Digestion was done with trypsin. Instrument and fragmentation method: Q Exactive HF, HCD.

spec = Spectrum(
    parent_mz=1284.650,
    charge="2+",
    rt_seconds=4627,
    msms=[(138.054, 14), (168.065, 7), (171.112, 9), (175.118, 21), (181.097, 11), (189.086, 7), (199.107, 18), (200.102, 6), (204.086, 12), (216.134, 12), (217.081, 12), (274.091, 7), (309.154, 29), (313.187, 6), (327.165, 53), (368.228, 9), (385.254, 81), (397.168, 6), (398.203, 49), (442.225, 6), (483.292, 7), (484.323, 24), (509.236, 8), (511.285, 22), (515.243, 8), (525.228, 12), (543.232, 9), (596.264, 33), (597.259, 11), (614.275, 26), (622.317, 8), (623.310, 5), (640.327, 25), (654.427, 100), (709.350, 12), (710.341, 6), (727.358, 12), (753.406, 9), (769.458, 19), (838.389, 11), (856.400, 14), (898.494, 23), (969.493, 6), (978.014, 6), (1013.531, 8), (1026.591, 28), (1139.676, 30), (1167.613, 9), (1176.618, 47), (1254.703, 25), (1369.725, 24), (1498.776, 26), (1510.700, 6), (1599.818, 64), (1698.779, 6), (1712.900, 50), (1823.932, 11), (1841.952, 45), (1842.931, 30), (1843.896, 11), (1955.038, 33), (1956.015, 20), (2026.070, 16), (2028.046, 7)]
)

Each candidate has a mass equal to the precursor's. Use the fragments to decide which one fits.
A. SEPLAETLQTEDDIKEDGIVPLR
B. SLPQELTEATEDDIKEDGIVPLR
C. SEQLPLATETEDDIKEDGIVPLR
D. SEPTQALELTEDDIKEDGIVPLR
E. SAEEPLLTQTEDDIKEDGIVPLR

Best fit: D

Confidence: confident, 99%
Labelled peaks: 175.118 y1 | 385.254 y3 | 484.323 y4 | 654.427 y6 | 769.458 y7 | 898.494 y8 | 1026.591 y9 | 1139.676 y10 | 1254.703 y11 | 1369.725 y12 | 1498.776 y13 | 1599.818 y14 | 1712.900 y15 | 1841.952 y16 | 1955.038 y17 | 978.014 y17²⁺ | 2026.070 y18 | 1013.531 y18²⁺ | 1176.618 y21²⁺ | 217.081 b2 | 543.232 b5 | 614.275 b6 | 727.358 b7 | 856.400 b8 | 969.493 b9 | 368.228 y3-NH3 | 1823.932 y16-H2O | 1167.613 y21-H2O²⁺ | 397.168 b4-H2O | 525.228 b5-H2O | 596.264 b6-H2O | 597.259 b6-NH3 | 709.350 b7-H2O | 710.341 b7-NH3 | 838.389 b8-H2O | 189.086 a2 | 515.243 a5 | 171.112 int GI | 181.097 int PT-H2O | 199.107 int PT | 200.102 int QA | 309.154 int PTQ-H2O | 313.187 int QAL | 327.165 int PTQ | 398.203 int PTQA | 442.225 int QALE | 511.285 int PTQAL | 640.327 int PTQALE